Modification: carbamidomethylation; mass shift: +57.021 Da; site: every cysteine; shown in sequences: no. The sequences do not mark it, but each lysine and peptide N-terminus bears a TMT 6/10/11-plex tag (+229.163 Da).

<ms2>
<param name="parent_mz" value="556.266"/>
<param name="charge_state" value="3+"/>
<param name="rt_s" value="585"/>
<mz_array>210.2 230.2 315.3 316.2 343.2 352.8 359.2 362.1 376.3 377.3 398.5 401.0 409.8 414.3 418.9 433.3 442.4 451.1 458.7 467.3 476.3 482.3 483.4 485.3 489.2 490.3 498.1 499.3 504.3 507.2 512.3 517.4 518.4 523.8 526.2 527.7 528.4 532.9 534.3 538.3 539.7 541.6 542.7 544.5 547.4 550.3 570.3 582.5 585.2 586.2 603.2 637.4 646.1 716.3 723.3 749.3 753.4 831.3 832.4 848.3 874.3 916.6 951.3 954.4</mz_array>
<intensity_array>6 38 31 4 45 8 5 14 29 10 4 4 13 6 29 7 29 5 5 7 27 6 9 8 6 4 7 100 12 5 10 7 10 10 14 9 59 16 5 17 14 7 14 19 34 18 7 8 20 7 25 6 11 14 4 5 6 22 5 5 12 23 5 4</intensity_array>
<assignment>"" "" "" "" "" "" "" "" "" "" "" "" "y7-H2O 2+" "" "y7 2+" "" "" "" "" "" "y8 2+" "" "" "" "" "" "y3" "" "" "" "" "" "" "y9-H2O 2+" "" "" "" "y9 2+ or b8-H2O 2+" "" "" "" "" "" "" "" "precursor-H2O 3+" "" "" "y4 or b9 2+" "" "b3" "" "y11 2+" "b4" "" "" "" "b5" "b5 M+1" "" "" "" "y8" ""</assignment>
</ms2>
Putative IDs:
1. FPELN(deam)GGHSYCR: 0.80
2. another sequence or form: 0.20

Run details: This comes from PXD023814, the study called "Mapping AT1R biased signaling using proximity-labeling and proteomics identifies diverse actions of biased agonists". Taxon: Homo sapiens. The sample: material: cells (streptavidin-enriched proximity-labeled proteins); genotype: doxycycline-inducible AT1R-APEX overexpression; extract: biotin-streptavidin enrichment; method: TMT multiplexed labeling, Orbitrap. Cleavage enzyme: trypsin. The fragmentation method was CID. Low-resolution MS/MS; allow 0.5 m/z on fragment masses.